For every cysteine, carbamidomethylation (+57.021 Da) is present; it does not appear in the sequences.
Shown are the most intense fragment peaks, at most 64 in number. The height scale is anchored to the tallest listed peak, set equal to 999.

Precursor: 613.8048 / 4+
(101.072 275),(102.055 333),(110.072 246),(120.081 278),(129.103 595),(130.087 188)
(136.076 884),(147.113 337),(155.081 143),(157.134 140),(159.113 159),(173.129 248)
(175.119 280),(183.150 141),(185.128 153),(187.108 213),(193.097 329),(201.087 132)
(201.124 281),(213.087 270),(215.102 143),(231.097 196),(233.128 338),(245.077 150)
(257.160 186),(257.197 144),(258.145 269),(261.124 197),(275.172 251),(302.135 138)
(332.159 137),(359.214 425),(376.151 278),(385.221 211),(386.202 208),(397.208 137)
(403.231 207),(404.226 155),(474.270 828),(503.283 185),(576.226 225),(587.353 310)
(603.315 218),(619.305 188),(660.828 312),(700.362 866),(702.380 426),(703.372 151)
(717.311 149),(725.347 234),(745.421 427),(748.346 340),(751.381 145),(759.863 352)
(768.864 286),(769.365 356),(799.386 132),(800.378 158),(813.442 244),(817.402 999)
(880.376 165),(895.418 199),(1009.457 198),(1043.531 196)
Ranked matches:
#1 KKPDYLPYAEDESVDDLAQQK	secure
Formula: C108H166N26O39; Matched intensity: 67%; Protein match: U4/U6.U5 tri-snRNP-associated protein 1 (SART1, O43290); Organism: Homo sapiens; Observed mass: 2451.190 Da; Residues the ladder does not order: P3-L6, P7-E10
Assignments:
(101.072 275) imm Q,(102.055 333) imm E,(110.072 246) n/a,(120.081 278) n/a,(129.103 595) b2++,(130.087 188) y1-NH3
(136.076 884) imm Y,(147.113 337) y1,(155.081 143) n/a,(157.134 140) int(LA-CO),(159.113 159) int(SV-CO),(173.129 248) n/a
(175.119 280) n/a,(183.150 141) n/a,(185.128 153) int(LA),(187.108 213) int(SV),(193.097 329) n/a,(201.087 132) int(AE)
(201.124 281) n/a,(213.087 270) int(PD),(215.102 143) int(VD),(231.097 196) n/a,(233.128 338) int(PY-CO),(245.077 150) int(ED)
(257.160 186) y2-H2O,(257.197 144) b2,(258.145 269) y2-NH3,(261.124 197) int(PY),(275.172 251) y2,(302.135 138) int(SVD)
(332.159 137) int(PYA),(359.214 425) n/a,(376.151 278) int(PDY),(385.221 211) y3-H2O,(386.202 208) y3-NH3,(397.208 137) n/a
(403.231 207) y3,(404.226 155) n/a,(474.270 828) y4,(503.283 185) n/a,(576.226 225) int(PYAED),(587.353 310) y5
(603.315 218) b10++,(619.305 188) n/a,(660.828 312) b11++,(700.362 866) n/a,(702.380 426) y6,(703.372 151) n/a
(717.311 149) n/a,(725.347 234) b12++,(745.421 427) b6,(748.346 340) n/a,(751.381 145) n/a,(759.863 352) b13-H2O++
(768.864 286) b13++,(769.365 356) b20+++,(799.386 132) y7-H2O,(800.378 158) y7-NH3,(813.442 244) n/a,(817.402 999) y7
(880.376 165) n/a,(895.418 199) n/a,(1009.457 198) n/a,(1043.531 196) n/a

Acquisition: The sample was taken from Homo sapiens. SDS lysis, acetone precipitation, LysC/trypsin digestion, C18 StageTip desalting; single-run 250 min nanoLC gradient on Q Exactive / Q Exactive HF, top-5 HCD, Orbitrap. Conditions of this sample: material: cell line; strain: TOV112D. Digestion: trypsin. Fragmented by HCD.